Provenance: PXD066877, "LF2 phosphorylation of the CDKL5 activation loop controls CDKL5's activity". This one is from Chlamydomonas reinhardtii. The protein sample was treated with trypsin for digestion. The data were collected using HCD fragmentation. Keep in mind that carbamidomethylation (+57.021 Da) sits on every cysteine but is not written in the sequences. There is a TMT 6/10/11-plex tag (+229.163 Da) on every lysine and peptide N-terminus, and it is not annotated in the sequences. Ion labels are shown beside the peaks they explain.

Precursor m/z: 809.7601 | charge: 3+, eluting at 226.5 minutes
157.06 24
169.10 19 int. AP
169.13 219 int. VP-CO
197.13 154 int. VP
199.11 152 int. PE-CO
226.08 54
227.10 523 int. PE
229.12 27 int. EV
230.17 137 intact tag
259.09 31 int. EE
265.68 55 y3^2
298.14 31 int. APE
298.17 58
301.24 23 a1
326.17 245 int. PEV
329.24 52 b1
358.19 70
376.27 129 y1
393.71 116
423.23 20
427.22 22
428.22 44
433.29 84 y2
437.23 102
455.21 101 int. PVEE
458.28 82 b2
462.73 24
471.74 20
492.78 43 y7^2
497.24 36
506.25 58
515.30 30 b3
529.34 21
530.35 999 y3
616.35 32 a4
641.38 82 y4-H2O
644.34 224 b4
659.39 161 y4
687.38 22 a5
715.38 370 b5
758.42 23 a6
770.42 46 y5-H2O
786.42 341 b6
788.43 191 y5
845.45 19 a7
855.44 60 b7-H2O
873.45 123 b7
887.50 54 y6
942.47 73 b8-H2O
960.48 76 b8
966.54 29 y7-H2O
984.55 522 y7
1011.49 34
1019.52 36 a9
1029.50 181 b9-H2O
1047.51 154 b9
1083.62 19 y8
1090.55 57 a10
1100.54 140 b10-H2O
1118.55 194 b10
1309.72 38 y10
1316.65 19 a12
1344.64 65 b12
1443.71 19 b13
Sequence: VEGEAASSSAPEVPVEEPGK
Match probability: 99%
Next best: none
Formula: C99[13C]8H173N23[15N]2O38; Monoisotopic mass: 2426.2582 Da; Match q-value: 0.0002; From protein: Flagellar radial spoke protein 4 (RSP4, Q01656); Organism: Chlamydomonas reinhardtii; Observed mass: 2426.258 Da; Residues the ladder does not order: P11-E12